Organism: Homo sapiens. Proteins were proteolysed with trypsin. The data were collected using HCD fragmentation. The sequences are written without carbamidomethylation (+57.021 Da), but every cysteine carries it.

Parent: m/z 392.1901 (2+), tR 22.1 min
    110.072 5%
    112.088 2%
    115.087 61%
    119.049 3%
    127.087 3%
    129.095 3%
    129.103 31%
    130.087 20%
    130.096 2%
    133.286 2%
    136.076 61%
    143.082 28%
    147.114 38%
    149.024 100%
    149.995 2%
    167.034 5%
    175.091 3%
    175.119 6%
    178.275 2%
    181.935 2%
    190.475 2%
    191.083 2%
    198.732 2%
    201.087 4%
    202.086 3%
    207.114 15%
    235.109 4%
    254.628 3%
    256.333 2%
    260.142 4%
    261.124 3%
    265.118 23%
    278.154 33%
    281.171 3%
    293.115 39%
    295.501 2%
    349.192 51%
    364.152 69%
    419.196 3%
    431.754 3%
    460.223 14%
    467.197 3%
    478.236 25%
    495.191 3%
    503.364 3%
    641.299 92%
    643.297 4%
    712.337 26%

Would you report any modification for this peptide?
No modification to report.

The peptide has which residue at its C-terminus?
Residue: lysine (K).

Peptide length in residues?
7 residues long.

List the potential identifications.
AAYEAMK [secure]

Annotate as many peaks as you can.
115.087 -> a2, 129.103 -> y1-H2O, 130.087 -> y1-NH3, 136.076 -> Y immonium, 143.082 -> b2, 147.114 -> y1, 201.087 -> internal EA, 207.114 -> internal AY-CO, 235.109 -> internal AY, 260.142 -> y2-H2O, 265.118 -> internal YE-CO, 278.154 -> y2, 293.115 -> internal YE, 349.192 -> y3, 364.152 -> internal AYE, 460.223 -> y4-H2O, 478.236 -> y4, 495.191 -> internal YEAM, 641.299 -> y5, 712.337 -> y6

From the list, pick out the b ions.
b2.

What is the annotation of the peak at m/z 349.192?
That's y3 at m/z 349.192, in other words the last 3 residues (AMK), charge 1+.